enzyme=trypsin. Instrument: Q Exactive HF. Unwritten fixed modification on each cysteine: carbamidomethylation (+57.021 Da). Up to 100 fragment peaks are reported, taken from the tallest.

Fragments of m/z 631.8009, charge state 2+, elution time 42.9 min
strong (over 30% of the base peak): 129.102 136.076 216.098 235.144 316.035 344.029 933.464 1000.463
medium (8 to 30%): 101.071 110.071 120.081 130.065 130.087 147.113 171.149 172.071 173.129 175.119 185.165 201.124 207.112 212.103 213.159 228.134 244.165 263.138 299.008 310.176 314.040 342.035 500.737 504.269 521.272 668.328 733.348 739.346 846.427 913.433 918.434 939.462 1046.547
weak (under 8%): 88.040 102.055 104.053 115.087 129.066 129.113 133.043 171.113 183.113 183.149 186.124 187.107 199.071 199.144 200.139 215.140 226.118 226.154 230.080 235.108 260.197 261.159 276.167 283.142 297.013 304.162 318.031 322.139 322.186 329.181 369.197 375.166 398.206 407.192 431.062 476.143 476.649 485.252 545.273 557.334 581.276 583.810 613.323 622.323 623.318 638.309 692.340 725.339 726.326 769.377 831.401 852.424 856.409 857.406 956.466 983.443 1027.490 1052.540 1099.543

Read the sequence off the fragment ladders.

Given a precursor m/z of 631.8009 and a charge of 2+, the neutral mass equals 1261.587 Da.

Reading the y ions from the C-terminus, with water plus a proton (19.018) as the start:
y1 175.119: +156.101 = R
y2 322.186: +147.067 = F
y3 485.252: +163.066 = Y
y5 769.377: +284.125 = a gap, perhaps F + H
y6 856.409: +87.032 = S
y7 913.433: +57.024 = G
y8 1000.463: +87.030 = S
y9 1099.543: +99.080 = V
How far from the last y ion to MH+? 163.05 = Y

b ladder, read from the N-terminal end, beginning with a proton (1.007):
b2 263.138: +262.131 = a gap, perhaps V + Y
b4 407.192: +144.054 = a gap, perhaps G + S

Result: YVSGS[284.125 Da]YFR, incomplete where a mass is shown.

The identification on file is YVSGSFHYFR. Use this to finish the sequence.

The gap of 284.125 is FH, calculated 284.127.
Calculated mass 1261.588 Da; observed 1261.587 Da.

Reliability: very high, 99%
Peaks accounted for: 136.076 immonium Y; 235.144 a2; 1000.463 y8; 110.071 immonium H; 120.081 immonium F; 175.119 y1; 500.737 y8^2+; 263.138 b2; 913.433 y7; 485.252 y3; 769.377 y5; 1099.543 y9; 983.443 y8-NH3; 129.113 immonium R; 857.406 y6 13C; 407.192 b4; 856.409 y6; 322.186 y2
Looks chimeric with: TNISINDSIER [z=2] - 216.098 b2; 304.162 y2; 329.181 b3; 733.348 y6; 846.427 y7; 933.464 y8; 1046.547 y9